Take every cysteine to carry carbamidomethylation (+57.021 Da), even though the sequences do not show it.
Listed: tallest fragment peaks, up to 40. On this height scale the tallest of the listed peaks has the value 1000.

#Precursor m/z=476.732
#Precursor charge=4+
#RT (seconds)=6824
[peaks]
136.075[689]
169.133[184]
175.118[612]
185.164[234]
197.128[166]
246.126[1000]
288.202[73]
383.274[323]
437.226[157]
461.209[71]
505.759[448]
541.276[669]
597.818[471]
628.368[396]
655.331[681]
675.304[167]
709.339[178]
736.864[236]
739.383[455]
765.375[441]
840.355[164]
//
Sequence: CLTGYDLAHLRDEQGR (99%)
Share of listed intensity explained: 69%
Protein: D-2-hydroxyglutarate dehydrogenase (ydiJ, Q88EH0)
Organism: Pseudomonas putida
Precursor neutral mass: 1902.899 Da
Marked peaks: immonium Y 136.075 | y1 175.118 | a2 246.126 | y7++ 437.226 | y8++ 505.759 | y9++ 541.276 | y10++ 597.818 | y11++ 655.331 | y12++ 736.864 | y13++ 765.375

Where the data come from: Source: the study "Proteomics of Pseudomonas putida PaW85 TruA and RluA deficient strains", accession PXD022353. The sample was sourced from Pseudomonas putida KT2440. Sample conditions: strain: PaW85 (KT2440 isogenic); material: whole cells; genotype: wild type; medium: M9 glucose + casamino acids; time: mid-log phase. The proteins had been digested by trypsin. The instrument was LTQ Orbitrap XL.